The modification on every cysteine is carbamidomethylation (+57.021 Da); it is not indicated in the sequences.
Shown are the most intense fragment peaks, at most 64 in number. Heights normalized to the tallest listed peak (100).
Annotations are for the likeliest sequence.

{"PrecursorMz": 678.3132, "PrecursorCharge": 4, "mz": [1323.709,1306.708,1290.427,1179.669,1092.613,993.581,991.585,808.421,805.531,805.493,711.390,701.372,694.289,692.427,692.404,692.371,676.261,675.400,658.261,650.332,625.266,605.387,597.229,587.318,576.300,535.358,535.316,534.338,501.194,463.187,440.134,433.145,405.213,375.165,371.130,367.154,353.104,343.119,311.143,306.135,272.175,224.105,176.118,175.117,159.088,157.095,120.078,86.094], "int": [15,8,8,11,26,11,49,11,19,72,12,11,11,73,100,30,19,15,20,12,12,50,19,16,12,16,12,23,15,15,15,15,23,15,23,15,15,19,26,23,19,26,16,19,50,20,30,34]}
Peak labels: 175.12 y1 +R, 534.34 y4 +FVL, 605.39 y5 +A, 692.40 y6 +S, 805.49 y7 +L, 991.59 y8 +W, 1092.61 y9 +T, 1179.67 y10 +S, 1323.71 y12 +SG, 676.26 b7-H2O, 375.17 int STW, 405.21 int SAFV, 86.09 imm(L/I), 120.08 imm(F)
Candidate peptides:
#1 EDGSFSAFGNYDPSGSTWLSAFVLR (high, 90%)
Mods: none
Elemental formula: C123H172N30O40
Calculated mass: 2709.2347 Da
Precursor mass error: -4.1 ppm
Intensity explained: 43%
Bonds covered: 9 of 24
Protein match: CD109 antigen (CD109, Q6YHK3)
Species: Homo sapiens
Neutral mass: 2709.224 Da
Residues whose order the peaks leave open: E1-P13, S14-G15, F22-L24

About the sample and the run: The biological source of the sample is Homo sapiens. Proteins were digested with trypsin. Instrument = TripleTOF 5600.